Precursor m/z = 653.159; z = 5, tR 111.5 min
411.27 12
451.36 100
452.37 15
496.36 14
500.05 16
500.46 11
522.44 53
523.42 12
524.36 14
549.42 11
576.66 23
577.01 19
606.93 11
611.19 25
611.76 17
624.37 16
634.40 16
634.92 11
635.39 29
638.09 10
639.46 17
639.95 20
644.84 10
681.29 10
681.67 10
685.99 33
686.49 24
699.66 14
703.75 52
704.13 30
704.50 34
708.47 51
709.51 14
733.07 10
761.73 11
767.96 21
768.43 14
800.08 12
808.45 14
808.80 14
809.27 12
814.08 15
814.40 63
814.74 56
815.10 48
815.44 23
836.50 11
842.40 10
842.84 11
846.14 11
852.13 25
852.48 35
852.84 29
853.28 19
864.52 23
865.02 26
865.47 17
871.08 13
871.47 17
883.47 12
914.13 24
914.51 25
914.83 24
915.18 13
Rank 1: (+304.21)-N(+0.98)GFIQSLK(+304.21)DDPSQSTNVLGEAK(+304.21), favoured
Observed mass: 3260.759 Da
Annotation: 451.36 = y1, 522.44 = y2, 708.47 = y4, 767.96 = y12(2+), 624.37 = b3, 452.37 = y1 M+1, 523.42 = y2 M+1, 709.51 = y4 M+1

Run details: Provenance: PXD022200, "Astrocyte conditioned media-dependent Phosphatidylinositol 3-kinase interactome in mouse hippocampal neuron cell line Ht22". The sample analysed here came from Mus musculus. Recorded for this sample: strain: Ht22; material: cells; extract: PI3K p85 immunoprecipitate; mixed channels: astrocyte conditioned media x3, cell-free media x3, blocking-peptide negative control. The digestion used trypsin. Instrument: Orbitrap Fusion, CID. MS2 resolution: low (0.5 m/z tolerance).